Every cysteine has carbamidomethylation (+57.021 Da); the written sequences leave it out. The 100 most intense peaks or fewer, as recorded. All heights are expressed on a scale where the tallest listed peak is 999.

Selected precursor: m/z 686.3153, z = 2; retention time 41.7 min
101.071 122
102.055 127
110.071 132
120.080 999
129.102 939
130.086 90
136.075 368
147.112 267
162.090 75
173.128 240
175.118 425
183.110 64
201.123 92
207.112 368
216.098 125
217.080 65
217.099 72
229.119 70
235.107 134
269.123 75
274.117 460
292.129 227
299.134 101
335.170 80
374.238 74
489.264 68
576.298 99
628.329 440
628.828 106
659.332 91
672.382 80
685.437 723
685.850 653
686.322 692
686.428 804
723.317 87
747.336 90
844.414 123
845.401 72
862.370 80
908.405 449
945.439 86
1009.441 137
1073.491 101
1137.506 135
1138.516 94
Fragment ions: Q immonium = 101.071, F immonium = 120.080, y1-H2O = 129.102, y1-NH3 = 130.086, y1 = 147.112, int(DL-CO) = 201.123, a2 = 207.112, int(SGA) = 216.098, int(DL) = 229.119, b2 = 235.107, b3-H2O = 274.117, b3 = 292.129, y3 = 374.238, y4 = 489.264, y5 = 576.298, y6-CH4SO = 659.332, y8-CH4SO = 844.414, y8 = 908.405, y11 = 1137.506, y11 isotope = 1138.516
Rank 1: FSGATGQM[Oxidation]SDLNK
Certainty: 0.99
Chemical formula: C56H90N16O22S; Calculated monoisotopic mass: 1370.6136 Da; Share of listed intensity explained: 46%; Backbone bonds with an ion: 7 of 12; Protein match: Phosphatidylinositol 4-kinase alpha (Pi4ka, E9Q3L2); Organism: Mus musculus

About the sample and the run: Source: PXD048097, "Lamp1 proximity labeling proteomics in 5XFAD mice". Source species: Mus musculus. Digestion of the proteins employed trypsin. Run on Q Exactive, fragmented with HCD.